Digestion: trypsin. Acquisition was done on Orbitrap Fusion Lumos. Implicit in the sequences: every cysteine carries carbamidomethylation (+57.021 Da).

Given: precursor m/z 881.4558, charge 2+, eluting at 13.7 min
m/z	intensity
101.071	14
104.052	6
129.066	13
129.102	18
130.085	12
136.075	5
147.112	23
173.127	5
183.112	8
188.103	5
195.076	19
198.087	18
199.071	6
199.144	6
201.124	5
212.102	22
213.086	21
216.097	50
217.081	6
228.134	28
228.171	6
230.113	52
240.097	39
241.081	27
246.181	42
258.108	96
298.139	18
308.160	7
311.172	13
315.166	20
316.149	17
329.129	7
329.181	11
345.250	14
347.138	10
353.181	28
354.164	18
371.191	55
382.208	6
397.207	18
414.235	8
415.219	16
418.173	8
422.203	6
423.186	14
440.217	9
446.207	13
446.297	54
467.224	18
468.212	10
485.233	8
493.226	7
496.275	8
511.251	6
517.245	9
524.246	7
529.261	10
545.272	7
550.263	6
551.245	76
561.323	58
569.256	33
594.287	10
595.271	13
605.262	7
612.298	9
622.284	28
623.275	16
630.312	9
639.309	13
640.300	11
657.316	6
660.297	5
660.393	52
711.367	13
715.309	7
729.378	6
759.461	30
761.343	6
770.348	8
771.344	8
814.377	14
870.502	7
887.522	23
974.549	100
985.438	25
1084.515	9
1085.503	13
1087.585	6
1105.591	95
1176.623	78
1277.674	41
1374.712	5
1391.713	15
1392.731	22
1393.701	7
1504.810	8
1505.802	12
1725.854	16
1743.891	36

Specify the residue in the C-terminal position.
K (lysine).

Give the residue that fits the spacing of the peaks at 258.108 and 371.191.
The interval measures 113.083 and matches leucine or isoleucine (L/I), residue mass 113.084.

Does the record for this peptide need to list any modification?
Modifications to report: none.

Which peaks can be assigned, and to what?
y1 at 147.112, y2 at 246.181, y3 at 345.250, y4 at 446.297, y5 at 561.323, y6 at 660.393, y7 at 759.461, y8 at 887.522, y9 at 974.549, y10 at 1105.591, y11 at 1176.623, y12 at 1277.674, y13 at 1391.713, y14 at 1504.810, b2 at 258.108, b3 at 371.191, b4 at 485.233, b6 at 657.316, y1-H2O at 129.102, y1-NH3 at 130.085, y2-H2O at 228.171, y10-H2O at 1087.585, b2-H2O at 240.097, b2-NH3 at 241.081, b3-H2O at 353.181, b3-NH3 at 354.164, b4-H2O at 467.224, b4-NH3 at 468.212, b5-NH3 at 569.256, b6-H2O at 639.309, b7-H2O at 770.348, b9-H2O at 985.438, b10-H2O at 1084.515, a1 at 101.071, a2 at 230.113, int TV-CO at 173.127, int TV-H2O at 183.112, int NT-CO at 188.103, int NT-H2O at 198.087, int DT-H2O at 199.071, int VV at 199.144, int TV at 201.124, int NT at 216.097, int DT at 217.081, int LN at 228.134, int VDT-H2O at 298.139, int LNT-H2O at 311.172, int SQV at 315.166, int VDT at 316.149, int MSQ-H2O at 329.129, int LNT at 329.181, int MSQ at 347.138, int SQVV at 414.235, int VVDT at 415.219, int NTAM at 418.173, int MSQV at 446.207, imm(M) at 104.052, y14 M+1 at 1505.802

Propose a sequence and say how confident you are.
* QELNTAMSQVVDTVVK (confidence 99%)

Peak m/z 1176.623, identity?
The annotation at m/z 1176.623 is y11, which stands for the last 11 residues (AMSQVVDTVVK), charge 1+.

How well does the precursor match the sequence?
The computed m/z is 881.4562; the error is therefore -0.5 ppm.

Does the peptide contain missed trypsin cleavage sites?
No missed cleavages.